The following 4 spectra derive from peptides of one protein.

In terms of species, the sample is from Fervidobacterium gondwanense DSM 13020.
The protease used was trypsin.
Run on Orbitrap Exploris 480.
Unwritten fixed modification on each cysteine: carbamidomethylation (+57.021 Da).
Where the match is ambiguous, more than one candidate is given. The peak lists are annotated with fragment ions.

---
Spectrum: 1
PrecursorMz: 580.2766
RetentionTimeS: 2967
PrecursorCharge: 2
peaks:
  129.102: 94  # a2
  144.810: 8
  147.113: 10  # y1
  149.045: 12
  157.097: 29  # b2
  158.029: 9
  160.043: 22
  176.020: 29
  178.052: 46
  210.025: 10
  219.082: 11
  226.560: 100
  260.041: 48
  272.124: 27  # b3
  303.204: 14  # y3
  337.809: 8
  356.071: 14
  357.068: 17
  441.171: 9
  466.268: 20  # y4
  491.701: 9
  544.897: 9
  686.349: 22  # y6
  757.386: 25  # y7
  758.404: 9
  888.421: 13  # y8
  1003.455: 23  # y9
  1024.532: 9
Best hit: GVDMAGYYGVK
Est. probability: 99%
Alternatives: none found

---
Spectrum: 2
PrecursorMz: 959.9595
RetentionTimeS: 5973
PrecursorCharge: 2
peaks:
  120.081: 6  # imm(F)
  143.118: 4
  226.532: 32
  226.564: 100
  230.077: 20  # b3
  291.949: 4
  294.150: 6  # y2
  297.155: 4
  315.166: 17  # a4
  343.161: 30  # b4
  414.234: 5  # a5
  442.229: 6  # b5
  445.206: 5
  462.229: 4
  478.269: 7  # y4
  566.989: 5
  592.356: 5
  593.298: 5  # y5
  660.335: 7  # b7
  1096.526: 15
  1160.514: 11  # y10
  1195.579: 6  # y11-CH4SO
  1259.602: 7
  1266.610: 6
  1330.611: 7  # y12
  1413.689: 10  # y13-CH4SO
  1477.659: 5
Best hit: DGGIVFAVGFMMTDALM[Oxidation]K
Est. probability: 99%
Alternatives: none found

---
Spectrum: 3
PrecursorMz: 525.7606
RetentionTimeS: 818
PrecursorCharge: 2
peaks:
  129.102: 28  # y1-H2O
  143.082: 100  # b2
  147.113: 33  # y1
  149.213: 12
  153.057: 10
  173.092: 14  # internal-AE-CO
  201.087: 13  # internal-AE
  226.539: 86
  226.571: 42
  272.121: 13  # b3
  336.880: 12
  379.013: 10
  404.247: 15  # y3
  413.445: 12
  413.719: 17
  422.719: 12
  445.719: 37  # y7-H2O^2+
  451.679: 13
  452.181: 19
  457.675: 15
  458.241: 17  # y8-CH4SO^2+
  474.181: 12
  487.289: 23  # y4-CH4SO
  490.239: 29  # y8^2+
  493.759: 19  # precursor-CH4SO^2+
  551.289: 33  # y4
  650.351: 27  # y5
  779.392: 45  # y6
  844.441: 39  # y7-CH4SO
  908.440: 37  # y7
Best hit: AAEEVM[Oxidation]KEK
Est. probability: 99%
Alternatives: none found

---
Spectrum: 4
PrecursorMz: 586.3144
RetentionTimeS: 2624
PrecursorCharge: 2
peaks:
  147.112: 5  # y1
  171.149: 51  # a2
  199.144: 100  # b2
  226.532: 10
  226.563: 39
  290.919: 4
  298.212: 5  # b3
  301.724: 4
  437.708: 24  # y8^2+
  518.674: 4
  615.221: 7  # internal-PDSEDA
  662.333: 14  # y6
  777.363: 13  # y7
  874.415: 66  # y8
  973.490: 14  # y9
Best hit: VVVPDSEDALK
Est. probability: 99%
Alternatives: none found

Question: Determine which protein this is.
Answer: Nucleoside-binding protein (SAMN02745226_00224, A0A1M7RVM2).

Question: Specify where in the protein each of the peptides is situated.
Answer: AAEEVMKEK (73-81), DGGIVFAVGFMMTDALMK (82-99), GVDMAGYYGVK (279-289), VVVPDSEDALK (345-355).

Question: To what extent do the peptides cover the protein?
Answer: 49 of 366 residues covered (13%).